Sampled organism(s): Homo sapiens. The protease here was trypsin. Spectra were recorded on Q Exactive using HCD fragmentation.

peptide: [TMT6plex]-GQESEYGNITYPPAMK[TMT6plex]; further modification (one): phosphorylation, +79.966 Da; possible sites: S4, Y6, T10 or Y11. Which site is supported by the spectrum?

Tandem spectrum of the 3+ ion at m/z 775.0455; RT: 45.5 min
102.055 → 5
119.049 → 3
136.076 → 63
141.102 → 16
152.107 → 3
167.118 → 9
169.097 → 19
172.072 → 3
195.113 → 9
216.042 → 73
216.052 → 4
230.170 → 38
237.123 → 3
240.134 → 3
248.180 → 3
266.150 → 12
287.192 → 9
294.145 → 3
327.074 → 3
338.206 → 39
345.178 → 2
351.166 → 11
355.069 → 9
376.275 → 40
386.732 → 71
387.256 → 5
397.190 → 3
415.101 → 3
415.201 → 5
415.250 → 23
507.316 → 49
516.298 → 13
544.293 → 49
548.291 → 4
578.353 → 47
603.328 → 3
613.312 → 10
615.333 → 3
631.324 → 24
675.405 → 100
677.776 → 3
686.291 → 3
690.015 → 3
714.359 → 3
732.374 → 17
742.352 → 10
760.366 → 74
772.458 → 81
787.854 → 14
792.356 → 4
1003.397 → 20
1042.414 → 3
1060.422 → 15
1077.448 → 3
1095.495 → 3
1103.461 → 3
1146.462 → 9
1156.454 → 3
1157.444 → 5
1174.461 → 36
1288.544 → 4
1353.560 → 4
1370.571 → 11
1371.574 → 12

Site assignment: Y6 ([TMT6plex]-GQESEY[Phospho]GNITYPPAMK[TMT6plex]). The ion evidence from b(4) at 631.324 and b(5) at 760.366 matches a modified Y6 and not a modification on S4. When tested against b(6) at 1003.397, b(7) at 1060.422 and b(8) at 1174.461, the placement at Y6 holds and the placement at T10 does not. Evidence: b(6) at 1003.397, b(7) at 1060.422 and b(8) at 1174.461. Fits Y6. Does not fit Y11.

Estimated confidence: confident, 99%
Fragment matches: 102.055 imm E, 136.076 imm Y, 141.102 internal PA-CO, 167.118 internal PP-CO, 169.097 internal PA, 172.072 internal GN, 195.113 internal PP, 216.042 imm Y(ph), 230.170 whole tag, 266.150 internal PPA, 287.192 b(1), 338.206 y(4)^2+, 376.275 y(1), 386.732 y(5)^2+, 387.256 a(2), 397.190 internal PPAM, 415.101 internal Y[Phospho]GN, 415.250 b(2), 507.316 y(2), 516.298 a(3), 544.293 b(3), 578.353 y(3), 603.328 a(4), 613.312 b(4)-H2O, 631.324 b(4), 675.405 y(4), 732.374 a(5), 742.352 b(5)-H2O, 760.366 b(5), 772.458 y(5), 1003.397 b(6), 1042.414 b(7)-H2O, 1060.422 b(7), 1146.462 a(8), 1156.454 b(8)-H2O, 1157.444 b(8)-NH3, 1174.461 b(8), 1370.571 b(10)-H2O, 1371.574 b(10)-NH3